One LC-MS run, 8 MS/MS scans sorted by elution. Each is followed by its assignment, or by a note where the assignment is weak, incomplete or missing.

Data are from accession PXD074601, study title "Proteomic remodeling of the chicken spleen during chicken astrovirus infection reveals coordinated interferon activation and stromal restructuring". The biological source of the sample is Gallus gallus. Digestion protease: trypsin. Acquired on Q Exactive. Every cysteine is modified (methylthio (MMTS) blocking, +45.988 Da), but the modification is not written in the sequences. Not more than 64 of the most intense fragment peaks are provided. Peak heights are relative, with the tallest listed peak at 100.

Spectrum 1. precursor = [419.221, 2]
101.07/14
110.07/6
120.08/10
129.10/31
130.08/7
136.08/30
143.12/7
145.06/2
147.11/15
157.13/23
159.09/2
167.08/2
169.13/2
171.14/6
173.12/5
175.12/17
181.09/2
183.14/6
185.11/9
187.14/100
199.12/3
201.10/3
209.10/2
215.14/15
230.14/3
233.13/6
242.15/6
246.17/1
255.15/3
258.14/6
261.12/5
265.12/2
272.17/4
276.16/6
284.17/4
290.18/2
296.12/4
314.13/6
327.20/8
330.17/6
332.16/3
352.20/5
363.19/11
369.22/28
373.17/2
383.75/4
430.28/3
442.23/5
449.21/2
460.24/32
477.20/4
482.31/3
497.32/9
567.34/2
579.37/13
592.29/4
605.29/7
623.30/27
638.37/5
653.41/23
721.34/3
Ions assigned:
m/z 187.14: a2
m/z 460.24: y4
m/z 129.10: y1-18
m/z 136.08: Imm-Y
m/z 623.30: y5
m/z 215.14: b2
m/z 363.19: y3
m/z 605.29: y5-18
m/z 233.13: internal YP-28
m/z 276.16: y2
m/z 258.14: y2-18
m/z 261.12: internal YP
m/z 442.23: y4-18
m/z 477.20: internal YPSE
Candidate: TIYPSEK [0.70]
Measured neutral mass: 836.427 Da

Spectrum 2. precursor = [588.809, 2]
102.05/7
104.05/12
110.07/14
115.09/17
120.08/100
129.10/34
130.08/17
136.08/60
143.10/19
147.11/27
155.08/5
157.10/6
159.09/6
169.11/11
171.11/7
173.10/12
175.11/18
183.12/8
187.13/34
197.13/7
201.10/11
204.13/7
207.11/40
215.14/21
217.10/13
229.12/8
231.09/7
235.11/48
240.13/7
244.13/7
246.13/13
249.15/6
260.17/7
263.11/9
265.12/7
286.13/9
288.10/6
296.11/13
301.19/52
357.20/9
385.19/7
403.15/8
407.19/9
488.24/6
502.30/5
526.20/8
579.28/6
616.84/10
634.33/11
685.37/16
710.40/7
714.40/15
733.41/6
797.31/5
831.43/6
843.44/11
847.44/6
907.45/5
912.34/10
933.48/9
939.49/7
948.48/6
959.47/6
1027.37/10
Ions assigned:
m/z 136.08: Imm-Y
m/z 301.19: y3
m/z 235.11: b2
m/z 207.11: a2
m/z 147.11: y1
m/z 685.37: y7
m/z 217.10: b2-18
m/z 104.05: Imm-M
m/z 843.44: y9
m/z 385.19: internal PMGV
Candidate: AYVSAPMGVPGK [0.50]
Measured neutral mass: 1175.603 Da

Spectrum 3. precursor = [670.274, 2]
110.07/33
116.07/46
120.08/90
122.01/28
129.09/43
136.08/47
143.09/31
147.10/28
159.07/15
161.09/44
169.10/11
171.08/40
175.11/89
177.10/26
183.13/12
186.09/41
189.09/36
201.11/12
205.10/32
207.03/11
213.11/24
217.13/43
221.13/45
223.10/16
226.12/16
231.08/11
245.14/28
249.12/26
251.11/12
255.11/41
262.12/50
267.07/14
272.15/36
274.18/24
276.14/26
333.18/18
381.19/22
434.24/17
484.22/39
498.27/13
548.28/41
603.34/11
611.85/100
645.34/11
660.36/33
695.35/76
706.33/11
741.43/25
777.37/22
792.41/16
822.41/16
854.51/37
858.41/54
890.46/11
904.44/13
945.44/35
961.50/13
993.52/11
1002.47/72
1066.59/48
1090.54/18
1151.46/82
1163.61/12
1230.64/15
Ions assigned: no ion series assigned
Candidate: not identified
Measured neutral mass: 1338.533 Da

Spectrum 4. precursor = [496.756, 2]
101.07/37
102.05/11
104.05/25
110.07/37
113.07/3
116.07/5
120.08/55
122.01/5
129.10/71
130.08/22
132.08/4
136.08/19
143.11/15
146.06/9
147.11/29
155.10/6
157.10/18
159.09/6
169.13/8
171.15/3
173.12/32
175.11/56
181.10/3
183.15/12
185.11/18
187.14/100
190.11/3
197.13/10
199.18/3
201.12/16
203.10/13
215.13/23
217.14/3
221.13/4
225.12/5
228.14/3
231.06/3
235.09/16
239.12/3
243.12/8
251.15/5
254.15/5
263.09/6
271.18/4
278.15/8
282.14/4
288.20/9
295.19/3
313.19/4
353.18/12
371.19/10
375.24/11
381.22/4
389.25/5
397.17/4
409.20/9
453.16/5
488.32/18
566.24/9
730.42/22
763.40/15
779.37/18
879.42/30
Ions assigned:
m/z 101.07: Imm-Q
m/z 879.42: y7
m/z 730.42: y6
m/z 488.32: y4
m/z 235.09: a2
m/z 375.24: y3
m/z 288.20: y2
m/z 263.09: b2
m/z 271.18: y2-17
Candidate: LCNQLSIR [0.75]
Measured neutral mass: 991.497 Da

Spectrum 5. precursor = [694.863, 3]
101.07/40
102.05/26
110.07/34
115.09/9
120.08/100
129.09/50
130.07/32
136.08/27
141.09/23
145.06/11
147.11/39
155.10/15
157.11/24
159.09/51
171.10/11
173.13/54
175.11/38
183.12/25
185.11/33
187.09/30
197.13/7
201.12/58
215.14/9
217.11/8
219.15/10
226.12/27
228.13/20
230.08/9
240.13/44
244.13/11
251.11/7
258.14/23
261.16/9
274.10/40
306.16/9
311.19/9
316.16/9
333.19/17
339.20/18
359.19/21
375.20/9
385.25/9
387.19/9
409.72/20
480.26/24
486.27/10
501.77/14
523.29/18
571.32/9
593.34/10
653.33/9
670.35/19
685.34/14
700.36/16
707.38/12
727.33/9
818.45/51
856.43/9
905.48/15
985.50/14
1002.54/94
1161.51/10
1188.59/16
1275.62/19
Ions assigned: no ion series assigned
Candidate: unknown
Measured neutral mass: 2081.567 Da
A peptide near this m/z would explain some peaks: ISGEPSPQIFWK/2 at m/z 694.86, with b2 201.12, b4 387.19, y3 480.26, y4 593.34, y6 818.45, y7 905.48, y8 1002.54

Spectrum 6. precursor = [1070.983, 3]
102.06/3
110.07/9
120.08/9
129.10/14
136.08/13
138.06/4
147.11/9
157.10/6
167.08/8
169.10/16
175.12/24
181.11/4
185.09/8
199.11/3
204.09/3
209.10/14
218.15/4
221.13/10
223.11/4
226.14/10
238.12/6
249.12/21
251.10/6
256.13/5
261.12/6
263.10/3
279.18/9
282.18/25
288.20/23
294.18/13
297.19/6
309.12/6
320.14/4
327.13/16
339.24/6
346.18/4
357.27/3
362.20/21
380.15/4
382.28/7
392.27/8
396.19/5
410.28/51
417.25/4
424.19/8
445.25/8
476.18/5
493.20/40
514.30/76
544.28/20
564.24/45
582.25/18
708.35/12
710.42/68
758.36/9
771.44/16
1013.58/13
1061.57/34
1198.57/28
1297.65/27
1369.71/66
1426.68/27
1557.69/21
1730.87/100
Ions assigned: no ion series assigned
Candidate: not identified
Measured neutral mass: 3209.927 Da

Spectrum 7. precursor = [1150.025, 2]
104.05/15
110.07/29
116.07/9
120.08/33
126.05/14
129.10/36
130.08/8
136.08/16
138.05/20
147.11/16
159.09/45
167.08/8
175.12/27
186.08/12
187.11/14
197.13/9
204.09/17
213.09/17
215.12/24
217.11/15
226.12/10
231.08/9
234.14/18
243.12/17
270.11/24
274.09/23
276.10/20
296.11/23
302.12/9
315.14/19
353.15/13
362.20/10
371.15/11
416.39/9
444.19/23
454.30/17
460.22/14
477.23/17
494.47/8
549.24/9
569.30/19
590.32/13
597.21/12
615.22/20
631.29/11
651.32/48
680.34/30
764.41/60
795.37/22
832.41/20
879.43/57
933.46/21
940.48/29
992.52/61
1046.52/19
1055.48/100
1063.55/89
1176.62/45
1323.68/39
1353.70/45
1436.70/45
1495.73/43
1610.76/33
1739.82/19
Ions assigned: no ion series assigned
Candidate: no confident match
Measured neutral mass: 2298.035 Da
A peptide near this m/z would explain some peaks: STPDGTEDGDFLALDLGGTNFR/2 at m/z 1149.53, with y1 175.12, y6 651.32, y7 764.41, y8 879.43, y9 992.52, y10 1063.55, y16 1739.82

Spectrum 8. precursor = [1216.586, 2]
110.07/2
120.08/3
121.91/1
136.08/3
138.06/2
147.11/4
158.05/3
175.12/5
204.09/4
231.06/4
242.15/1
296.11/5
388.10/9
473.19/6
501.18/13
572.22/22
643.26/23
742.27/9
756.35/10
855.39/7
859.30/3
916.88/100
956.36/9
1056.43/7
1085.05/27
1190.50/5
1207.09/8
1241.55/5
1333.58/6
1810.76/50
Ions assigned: no ion series assigned
Candidate: no reliable match
Measured neutral mass: 2431.157 Da